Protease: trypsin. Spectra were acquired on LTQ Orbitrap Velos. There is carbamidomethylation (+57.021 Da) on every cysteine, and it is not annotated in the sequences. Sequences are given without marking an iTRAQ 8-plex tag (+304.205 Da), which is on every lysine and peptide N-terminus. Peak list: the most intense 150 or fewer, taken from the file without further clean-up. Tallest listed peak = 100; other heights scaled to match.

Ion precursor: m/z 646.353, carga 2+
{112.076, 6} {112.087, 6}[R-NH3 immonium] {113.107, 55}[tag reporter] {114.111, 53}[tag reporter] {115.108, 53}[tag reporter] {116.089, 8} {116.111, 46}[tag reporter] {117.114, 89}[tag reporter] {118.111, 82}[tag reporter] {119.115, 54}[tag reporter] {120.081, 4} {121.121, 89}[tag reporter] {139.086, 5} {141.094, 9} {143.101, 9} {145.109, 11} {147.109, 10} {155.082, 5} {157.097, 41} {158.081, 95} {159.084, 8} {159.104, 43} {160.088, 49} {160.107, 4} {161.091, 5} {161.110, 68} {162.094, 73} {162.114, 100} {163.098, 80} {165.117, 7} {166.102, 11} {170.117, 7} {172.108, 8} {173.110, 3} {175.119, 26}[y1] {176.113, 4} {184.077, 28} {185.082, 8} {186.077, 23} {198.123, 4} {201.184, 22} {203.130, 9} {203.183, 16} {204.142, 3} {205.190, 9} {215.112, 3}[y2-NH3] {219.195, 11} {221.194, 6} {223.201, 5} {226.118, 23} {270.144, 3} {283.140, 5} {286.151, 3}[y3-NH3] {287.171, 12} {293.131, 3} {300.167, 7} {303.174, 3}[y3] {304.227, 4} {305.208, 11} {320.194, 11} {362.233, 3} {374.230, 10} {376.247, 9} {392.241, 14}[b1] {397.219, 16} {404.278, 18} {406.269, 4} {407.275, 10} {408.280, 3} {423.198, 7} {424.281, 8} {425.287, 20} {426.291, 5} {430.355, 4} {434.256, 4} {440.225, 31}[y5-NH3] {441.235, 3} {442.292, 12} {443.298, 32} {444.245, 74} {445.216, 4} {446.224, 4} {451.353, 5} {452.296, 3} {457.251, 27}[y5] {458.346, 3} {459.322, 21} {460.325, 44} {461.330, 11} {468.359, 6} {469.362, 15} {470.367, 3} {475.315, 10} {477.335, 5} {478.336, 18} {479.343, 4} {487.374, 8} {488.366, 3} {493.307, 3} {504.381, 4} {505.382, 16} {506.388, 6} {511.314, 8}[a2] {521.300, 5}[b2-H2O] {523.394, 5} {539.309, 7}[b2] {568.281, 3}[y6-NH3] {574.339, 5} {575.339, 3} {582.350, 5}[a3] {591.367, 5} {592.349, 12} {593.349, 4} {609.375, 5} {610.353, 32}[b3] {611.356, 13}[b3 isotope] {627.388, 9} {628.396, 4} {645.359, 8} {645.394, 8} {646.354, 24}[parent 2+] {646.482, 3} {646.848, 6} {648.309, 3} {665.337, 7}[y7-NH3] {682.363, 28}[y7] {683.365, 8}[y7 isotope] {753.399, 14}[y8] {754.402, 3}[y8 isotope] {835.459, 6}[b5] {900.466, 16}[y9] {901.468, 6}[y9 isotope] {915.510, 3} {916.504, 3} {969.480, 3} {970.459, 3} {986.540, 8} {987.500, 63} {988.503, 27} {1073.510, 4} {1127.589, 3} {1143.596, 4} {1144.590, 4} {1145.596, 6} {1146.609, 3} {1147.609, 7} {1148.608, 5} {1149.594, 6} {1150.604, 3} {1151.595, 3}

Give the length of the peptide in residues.
Residue count: 10.

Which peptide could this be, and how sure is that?
- SFAPQPGAGR (confident)

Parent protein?
Sacsin/Nov domain-containing protein (PHATRDRAFT_bd1500, B7S4H2), residues 324 to 333.

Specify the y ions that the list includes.
y1, y3, y5, y7, y8 and y9.